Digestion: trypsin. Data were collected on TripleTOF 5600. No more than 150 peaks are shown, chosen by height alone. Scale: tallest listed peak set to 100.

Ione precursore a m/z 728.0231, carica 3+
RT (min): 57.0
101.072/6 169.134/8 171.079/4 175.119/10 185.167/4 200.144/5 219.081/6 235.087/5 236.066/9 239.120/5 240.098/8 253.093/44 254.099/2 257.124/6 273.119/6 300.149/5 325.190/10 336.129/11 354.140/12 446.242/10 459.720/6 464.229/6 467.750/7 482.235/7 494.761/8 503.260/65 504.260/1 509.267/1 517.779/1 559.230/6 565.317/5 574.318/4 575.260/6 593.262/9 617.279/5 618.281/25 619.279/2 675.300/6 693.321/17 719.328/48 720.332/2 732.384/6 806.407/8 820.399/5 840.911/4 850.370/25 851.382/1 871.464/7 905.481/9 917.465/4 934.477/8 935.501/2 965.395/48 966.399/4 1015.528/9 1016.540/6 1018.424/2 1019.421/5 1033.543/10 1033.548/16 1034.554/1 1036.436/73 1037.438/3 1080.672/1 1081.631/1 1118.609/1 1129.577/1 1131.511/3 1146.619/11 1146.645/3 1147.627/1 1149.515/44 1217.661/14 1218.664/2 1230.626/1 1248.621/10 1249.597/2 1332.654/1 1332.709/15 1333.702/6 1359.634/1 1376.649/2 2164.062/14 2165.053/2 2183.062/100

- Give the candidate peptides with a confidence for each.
  DHTKPVQQVLADMTN[+0.9840]GGVDR, probability 0.99

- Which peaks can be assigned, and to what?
  101.072 imm(Q), 175.119 y1, 235.087 b2-H2O, 253.093 b2, 254.099 b2 isotope, 257.124 internal QQ, 273.119 y2-NH3, 336.129 b3-H2O, 354.140 b3, 446.242 y4, 464.229 b4-H2O, 482.235 b4, 503.260 y5, 504.260 y5 isotope, 575.260 y11++, 618.281 y6, 619.279 y6 isotope, 719.328 y7, 720.332 y7 isotope, 806.407 b7, 850.370 y8, 934.477 b8, 965.395 y9, 966.399 y9 isotope, 1015.528 b9-H2O, 1016.540 b9-H2O isotope, 1018.424 y10-H2O, 1019.421 y10-NH3, 1033.543 b9, 1034.554 b9 isotope, 1036.436 y10, 1037.438 y10 isotope, 1129.577 b10-NH3, 1131.511 y11-H2O, 1146.619 b10, 1147.627 b10 isotope, 1149.515 y11, 1217.661 b11, 1218.664 b11 isotope, 1332.709 b12, 1333.702 b12 isotope, 1359.634 y13-NH3, 1376.649 y13

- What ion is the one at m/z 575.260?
  m/z 575.260 is assigned as y11++, that is, the last 11 residues (LADMTNGGVDR), charge 2+.